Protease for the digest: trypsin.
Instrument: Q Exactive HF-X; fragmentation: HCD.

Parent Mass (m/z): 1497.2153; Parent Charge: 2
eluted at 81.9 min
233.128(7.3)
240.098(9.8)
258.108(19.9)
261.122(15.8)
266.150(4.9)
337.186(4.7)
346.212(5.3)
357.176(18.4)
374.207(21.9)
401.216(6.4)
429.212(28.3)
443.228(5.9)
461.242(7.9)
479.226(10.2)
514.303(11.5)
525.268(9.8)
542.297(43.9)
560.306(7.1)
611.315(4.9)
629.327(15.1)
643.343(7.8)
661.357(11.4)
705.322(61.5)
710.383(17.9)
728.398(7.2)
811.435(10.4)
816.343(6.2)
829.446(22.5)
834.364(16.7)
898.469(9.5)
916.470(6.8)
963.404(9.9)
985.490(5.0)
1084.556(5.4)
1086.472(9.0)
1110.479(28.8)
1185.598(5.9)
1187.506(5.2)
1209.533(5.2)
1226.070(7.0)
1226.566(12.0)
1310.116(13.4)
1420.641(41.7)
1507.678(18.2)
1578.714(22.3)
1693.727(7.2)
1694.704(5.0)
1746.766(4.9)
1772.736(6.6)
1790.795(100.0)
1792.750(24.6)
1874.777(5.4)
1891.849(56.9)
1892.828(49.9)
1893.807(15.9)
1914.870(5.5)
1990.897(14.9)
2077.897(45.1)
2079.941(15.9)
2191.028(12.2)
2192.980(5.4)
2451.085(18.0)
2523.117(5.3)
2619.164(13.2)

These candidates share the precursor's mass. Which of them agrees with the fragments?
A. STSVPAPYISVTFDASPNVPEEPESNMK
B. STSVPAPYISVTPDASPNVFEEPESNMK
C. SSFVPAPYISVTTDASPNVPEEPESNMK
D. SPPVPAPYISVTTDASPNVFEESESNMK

STSVPAPYISVTPDASPNVFEEPESNMK, candidate B. b and y ions matched in the spectrum: 12 for A, 18 for B, 4 for C and 1 for D.

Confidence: confident
What each peak is:
479.23 → y4+
705.32 → y6+
834.36 → y7+
963.40 → y8+
1110.48 → y9+
1209.53 → y10+
1420.64 → y12+
1507.68 → y13+
1578.71 → y14+
1693.73 → y15+
1790.80 → y16+
1891.85 → y17+
1990.90 → y18+
2077.90 → y19+
2191.03 → y20+
1226.07 → y22++
1310.12 → y24++
916.47 → b9+
261.12 → y2-NH3+
816.34 → y7-H2O+
1874.78 → y17-NH3+
258.11 → b3-H2O+
357.18 → b4-H2O+
525.27 → b6-H2O+
898.47 → b9-H2O+
985.49 → b10-H2O+
1084.56 → b11-H2O+
1185.60 → b12-H2O+
266.15 → int. PAP
374.21 → int. PYI
429.21 → int. PAPY
461.24 → int. PYIS
542.30 → int. PAPYI
560.31 → int. PYISV
629.33 → int. PAPYIS
661.36 → int. PYISVT
1226.57 → y22++ M+1